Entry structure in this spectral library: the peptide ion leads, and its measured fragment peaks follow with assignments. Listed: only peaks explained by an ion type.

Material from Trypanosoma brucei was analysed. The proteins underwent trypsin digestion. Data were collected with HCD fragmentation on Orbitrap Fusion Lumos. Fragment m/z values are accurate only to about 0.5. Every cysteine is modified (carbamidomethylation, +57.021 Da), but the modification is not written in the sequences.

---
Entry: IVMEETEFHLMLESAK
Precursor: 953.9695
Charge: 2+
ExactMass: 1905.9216
peakList:
  - mz: 185.16
    intensity: 9745
    assignment: "a2"
  - mz: 201.15
    intensity: 1631
    assignment: "y2-NH3"
  - mz: 213.17
    intensity: 10000
    assignment: "b2"
  - mz: 218.16
    intensity: 2132
    assignment: "y2"
  - mz: 305.24
    intensity: 3891
    assignment: "y3"
  - mz: 344.19
    intensity: 2442
    assignment: "b3"
  - mz: 434.26
    intensity: 2535
    assignment: "y4"
  - mz: 464.81
    intensity: 1769
    assignment: "y8++"
  - mz: 473.31
    intensity: 2093
    assignment: "b4"
  - mz: 529.31
    intensity: 2054
    assignment: "y5-H2O or y9-H2O++"
  - mz: 547.36
    intensity: 3102
    assignment: "y5"
  - mz: 653.34
    intensity: 1741
    assignment: "y11++"
  - mz: 678.42
    intensity: 3958
    assignment: "y6"
  - mz: 679.39
    intensity: 1704
    assignment: "y6 13C"
  - mz: 773.44
    intensity: 2243
    assignment: "y7-H2O or y13-H2O++"
  - mz: 791.50
    intensity: 3860
    assignment: "y7"
  - mz: 897.71
    intensity: 1652
    assignment: "y15++"
  - mz: 928.58
    intensity: 5228
    assignment: "y8"
  - mz: 929.54
    intensity: 2056
    assignment: "y8 13C"
  - mz: 1075.64
    intensity: 4020
    assignment: "y9"
  - mz: 1116.52
    intensity: 2083
    assignment: "b9"
  - mz: 1204.67
    intensity: 1920
    assignment: "y10"
  - mz: 1305.67
    intensity: 3771
    assignment: "y11"
  - mz: 1306.66
    intensity: 2321
    assignment: "y11 13C"
  - mz: 1434.77
    intensity: 2623
    assignment: "y12"
  - mz: 1563.78
    intensity: 3449
    assignment: "y13"
  - mz: 1694.82
    intensity: 2905
    assignment: "y14"
  - mz: 1695.80
    intensity: 2259
    assignment: "y14 13C"
ID confidence: confident, 99%